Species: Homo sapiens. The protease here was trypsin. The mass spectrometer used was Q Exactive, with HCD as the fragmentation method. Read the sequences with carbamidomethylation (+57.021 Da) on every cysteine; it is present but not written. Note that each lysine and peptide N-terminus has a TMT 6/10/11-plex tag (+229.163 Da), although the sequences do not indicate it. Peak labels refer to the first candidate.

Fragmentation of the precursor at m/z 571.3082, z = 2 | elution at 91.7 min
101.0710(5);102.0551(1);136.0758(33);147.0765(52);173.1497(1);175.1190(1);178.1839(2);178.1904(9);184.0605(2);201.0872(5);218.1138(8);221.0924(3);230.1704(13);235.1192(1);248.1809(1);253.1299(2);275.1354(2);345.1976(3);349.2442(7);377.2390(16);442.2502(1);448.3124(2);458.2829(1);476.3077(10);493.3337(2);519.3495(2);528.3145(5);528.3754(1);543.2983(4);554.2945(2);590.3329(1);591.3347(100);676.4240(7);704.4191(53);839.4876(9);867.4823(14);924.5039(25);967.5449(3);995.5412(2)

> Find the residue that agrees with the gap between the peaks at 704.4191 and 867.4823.
The residue matching the gap of 163.0632 is tyrosine (Y), residue mass 163.0633.

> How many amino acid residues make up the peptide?
It has 8 residues.

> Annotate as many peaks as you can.
591.3347 b3, 704.4191 b4, 147.0765 y1, 136.0758 imm. Y, 924.5039 b6, 377.2390 b1, 867.4823 b5, 230.1704 intact tag, 476.3077 b2, 839.4876 a5, 218.1138 y2, 676.4240 a4, 349.2442 a1, 101.0710 imm. Q, 201.0872 y2-17, 221.0924 internal YG, 967.5449 a7, 448.3124 a2, 275.1354 y3, 995.5412 b7

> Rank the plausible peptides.
FVDLYGAQ (confident, 99%)

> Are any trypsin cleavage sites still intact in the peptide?
No site was missed.

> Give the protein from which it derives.
Trifunctional enzyme subunit alpha, mitochondrial (HADHA, P40939), residues 720 to 727.